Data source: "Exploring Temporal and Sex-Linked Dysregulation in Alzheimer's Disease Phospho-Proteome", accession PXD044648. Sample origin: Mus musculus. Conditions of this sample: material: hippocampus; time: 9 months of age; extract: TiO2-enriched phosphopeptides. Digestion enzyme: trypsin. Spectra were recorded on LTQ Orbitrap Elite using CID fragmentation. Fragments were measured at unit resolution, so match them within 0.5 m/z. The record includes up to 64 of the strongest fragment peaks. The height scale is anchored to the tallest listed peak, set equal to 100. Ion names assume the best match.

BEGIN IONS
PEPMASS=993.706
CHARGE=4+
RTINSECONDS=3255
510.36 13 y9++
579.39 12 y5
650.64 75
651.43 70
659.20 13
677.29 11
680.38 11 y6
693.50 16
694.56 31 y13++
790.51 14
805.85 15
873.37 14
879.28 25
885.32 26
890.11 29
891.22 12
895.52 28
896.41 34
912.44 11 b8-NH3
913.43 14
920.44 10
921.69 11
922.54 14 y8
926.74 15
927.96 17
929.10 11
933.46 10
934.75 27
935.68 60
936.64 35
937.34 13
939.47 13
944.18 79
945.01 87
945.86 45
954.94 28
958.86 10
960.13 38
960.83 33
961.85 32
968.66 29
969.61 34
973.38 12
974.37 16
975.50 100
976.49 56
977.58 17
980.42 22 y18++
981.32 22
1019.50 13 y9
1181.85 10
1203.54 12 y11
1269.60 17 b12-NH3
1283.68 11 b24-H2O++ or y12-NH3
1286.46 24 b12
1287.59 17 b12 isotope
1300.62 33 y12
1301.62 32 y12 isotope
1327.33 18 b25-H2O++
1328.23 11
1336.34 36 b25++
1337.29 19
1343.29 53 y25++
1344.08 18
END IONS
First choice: NIQQDNSEAGTQPQVQTDGQQTSQSPPSPELTSEESK as its M+1 isotope [good, 85%]
Chemical formula: C160H256N48O70
Calculated mass: 3969.7948 Da
Explained intensity: 22%
Cleavages seen: 9 of 36
Source protein: Heat shock protein 105 kDa (Hsph1, Q61699)
Precursor neutral mass: 3970.795 Da (M+1 peak)
Order not fixed by the main ion series: N1-Q12, P13-G19, Q20-Q24, P27-S28, E30-L31, S33-K37